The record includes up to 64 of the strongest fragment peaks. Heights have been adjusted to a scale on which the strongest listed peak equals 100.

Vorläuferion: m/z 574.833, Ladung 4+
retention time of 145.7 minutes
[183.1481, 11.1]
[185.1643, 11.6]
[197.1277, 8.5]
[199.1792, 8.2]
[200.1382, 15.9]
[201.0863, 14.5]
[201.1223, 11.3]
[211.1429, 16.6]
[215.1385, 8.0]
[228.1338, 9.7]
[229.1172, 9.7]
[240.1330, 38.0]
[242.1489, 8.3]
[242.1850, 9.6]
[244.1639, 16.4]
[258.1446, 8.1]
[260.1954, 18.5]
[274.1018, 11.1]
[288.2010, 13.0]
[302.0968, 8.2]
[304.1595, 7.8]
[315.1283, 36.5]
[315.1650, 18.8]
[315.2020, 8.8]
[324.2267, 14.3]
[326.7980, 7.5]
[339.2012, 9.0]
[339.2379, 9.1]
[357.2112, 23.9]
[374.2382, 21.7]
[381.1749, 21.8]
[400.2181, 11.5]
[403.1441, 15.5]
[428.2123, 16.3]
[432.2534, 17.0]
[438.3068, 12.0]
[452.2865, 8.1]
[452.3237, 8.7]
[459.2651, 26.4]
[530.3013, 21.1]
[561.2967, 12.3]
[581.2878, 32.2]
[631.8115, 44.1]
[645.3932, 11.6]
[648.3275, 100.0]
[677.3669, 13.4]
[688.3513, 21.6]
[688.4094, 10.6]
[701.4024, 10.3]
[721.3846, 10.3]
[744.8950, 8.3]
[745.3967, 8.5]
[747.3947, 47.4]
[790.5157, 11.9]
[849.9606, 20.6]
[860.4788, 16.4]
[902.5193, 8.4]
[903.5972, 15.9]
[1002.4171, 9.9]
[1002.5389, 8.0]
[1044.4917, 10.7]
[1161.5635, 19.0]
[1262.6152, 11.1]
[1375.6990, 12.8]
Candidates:
#1 EKVLKPLLLTGDELVSEKER | 0.99
PTMs: none
Calculated monoisotopic mass: 2295.3050 Da
Intensity explained: 61%
Bonds covered: 13 of 19
Protein's organism: Chlorobaculum tepidum
What each peak is: 183.15 -> int PL-CO; 197.13 -> int LT-H2O; 211.14 -> int PL; 215.14 -> int LT; 240.13 -> b2-H2O; 242.19 -> int LK; 258.14 -> b2; 274.10 -> int TGD; 302.10 -> int GDE; 304.16 -> y2; 324.23 -> int PLL; 339.20 -> b3-H2O; 339.24 -> int LKP; 357.21 -> b3; 403.14 -> int TGDE; 432.25 -> y3; 438.31 -> int VLKP; 452.29 -> b4-H2O; 452.32 -> int LKPL; 561.30 -> y4; 581.29 -> y10 2+; 631.81 -> y11 2+; 645.39 -> b12-H2O 2+; 648.33 -> y5; 688.35 -> y12 2+; 744.90 -> y13 2+; 745.40 -> y13 2+ isotope; 747.39 -> y6; 790.52 -> b7-H2O; 849.96 -> y15 2+; 860.48 -> y7; 903.60 -> b8-H2O; 1161.56 -> y10; 1262.62 -> y11; 1375.70 -> y12

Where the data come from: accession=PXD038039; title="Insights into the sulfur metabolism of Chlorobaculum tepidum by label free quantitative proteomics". The biological material was derived from Chlorobaculum tepidum TLS. Conditions of this sample: material: whole cell lysate; time: 20 hours post incubation. Enzyme: trypsin. Fragmented using HCD.